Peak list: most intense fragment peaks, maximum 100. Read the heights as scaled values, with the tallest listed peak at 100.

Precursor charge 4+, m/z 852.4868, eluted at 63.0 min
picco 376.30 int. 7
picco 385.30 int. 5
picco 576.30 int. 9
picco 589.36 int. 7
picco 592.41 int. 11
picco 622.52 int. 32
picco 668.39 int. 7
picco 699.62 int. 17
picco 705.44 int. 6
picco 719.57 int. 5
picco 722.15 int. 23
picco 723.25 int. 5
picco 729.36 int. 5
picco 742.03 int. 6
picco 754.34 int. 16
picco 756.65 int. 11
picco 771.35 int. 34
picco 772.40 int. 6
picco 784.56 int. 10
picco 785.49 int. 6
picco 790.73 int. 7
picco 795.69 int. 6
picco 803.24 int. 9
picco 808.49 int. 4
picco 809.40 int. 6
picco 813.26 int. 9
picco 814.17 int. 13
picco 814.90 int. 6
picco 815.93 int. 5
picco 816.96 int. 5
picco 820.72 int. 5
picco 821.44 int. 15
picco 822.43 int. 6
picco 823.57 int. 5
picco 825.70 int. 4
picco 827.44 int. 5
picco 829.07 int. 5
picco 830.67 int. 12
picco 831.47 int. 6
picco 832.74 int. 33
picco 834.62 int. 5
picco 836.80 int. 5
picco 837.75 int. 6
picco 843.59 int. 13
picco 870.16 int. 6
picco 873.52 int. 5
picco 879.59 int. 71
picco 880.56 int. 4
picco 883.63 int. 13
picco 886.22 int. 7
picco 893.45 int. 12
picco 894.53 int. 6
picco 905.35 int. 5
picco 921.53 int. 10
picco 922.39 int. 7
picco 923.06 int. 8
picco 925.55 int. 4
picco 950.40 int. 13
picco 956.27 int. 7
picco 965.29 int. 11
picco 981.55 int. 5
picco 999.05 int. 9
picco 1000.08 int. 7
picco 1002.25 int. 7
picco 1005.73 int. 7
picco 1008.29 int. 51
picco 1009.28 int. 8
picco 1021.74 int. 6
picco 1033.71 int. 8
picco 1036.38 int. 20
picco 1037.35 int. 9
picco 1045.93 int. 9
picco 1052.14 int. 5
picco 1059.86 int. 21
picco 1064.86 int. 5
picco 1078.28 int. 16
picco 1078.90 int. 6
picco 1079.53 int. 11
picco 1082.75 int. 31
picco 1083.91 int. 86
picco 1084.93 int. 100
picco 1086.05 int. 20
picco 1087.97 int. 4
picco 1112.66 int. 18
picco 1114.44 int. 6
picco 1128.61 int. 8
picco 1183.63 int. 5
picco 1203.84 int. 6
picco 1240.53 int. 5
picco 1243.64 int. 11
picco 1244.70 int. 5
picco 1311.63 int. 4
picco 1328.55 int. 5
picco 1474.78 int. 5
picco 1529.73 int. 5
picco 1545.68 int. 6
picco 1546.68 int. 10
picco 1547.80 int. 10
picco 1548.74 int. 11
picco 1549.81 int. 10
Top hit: (tmt)-AC(nem)ISPK(tmt)PQK(tmt)PWDK(tmt)DAWEIPR
P(correct): 0.99
Competing matches: none
PTMs: a TMT 6/10/11-plex tag on the N-terminus, N-ethylmaleimide on C2, a TMT 6/10/11-plex tag on K6, a TMT 6/10/11-plex tag on K9 and a TMT 6/10/11-plex tag on K13; Molecular formula: C146[13C]16H252N34[15N]4O39S; Theoretical neutral mass: 3405.9043 Da; Error: +4.1 ppm; Matched intensity: 34%; Backbone bonds with an ion: 10 of 19; Protein match: Tyrosine-protein kinase Lyn (Lyn, P25911); Precursor neutral mass: 3405.918 Da; Order not shown by the fragments: C2-S4, P5-K6, P7-K9, P10-D12, K13-D14, A15-W16
What each peak is:
- 879.59: b14³⁺
- 1008.29: b17³⁺
- 771.35: y6
- 622.52: y8²⁺
- 1082.75: b12²⁺
- 722.15: b12³⁺
- 1036.38: y19³⁺
- 1112.66: y14²⁺
- 754.34: y6-NH3
- 1078.28: b19³⁺
- 821.44: y11²⁺
- 883.63: b9²⁺
- 592.41: b6²⁺
- 965.29: b16³⁺
- 1243.64: y8
- 1045.93: b18³⁺
- 772.40: y6 isotope
- 385.30: y3
- 1244.70: y8 isotope
- 729.36: b4
- 1183.63: b6
- 808.49: b5-H2O

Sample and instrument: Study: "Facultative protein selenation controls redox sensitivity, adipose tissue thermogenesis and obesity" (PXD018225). This one is from Mus musculus. enzyme=trypsin. MS2 spectra: CID, acquired on LTQ Orbitrap Velos. Fragment tolerance: 0.5 m/z.